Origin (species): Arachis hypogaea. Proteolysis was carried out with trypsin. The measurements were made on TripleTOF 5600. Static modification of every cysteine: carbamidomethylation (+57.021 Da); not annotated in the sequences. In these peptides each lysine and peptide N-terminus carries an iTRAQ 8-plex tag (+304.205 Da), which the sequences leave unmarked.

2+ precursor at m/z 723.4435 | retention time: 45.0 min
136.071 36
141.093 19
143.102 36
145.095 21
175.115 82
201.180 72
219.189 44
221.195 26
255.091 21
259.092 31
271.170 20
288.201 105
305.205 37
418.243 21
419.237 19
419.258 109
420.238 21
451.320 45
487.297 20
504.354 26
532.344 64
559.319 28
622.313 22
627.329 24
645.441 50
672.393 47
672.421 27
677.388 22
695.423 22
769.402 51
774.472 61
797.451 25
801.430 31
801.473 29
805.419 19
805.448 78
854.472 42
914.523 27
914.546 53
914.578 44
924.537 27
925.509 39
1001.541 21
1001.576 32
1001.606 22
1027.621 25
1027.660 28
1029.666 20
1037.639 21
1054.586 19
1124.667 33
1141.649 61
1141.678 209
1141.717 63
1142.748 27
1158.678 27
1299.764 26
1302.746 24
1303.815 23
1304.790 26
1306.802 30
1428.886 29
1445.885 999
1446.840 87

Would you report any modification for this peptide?
No.

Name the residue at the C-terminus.
That is arginine (R).

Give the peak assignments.
- y2, 288.201
- y5, 559.319
- y6, 672.393
- y8, 914.523
- y9, 1027.621
- b1, 419.258
- b2, 532.344
- b4, 774.472
- b8, 1158.678
- b8-NH3, 1141.649
- a2, 504.354

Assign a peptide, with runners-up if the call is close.
NILELAAELR
Chance of being right: 99%
Lower-ranked matches: n/a

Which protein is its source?
Uncharacterized protein (Ahy_B08g094224, A0A444Y8H9), residues 1160 to 1169 (not unique: other genes encoding it, 3).

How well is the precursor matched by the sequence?
The theoretical m/z is 723.4351, which gives an error of +11.6 ppm.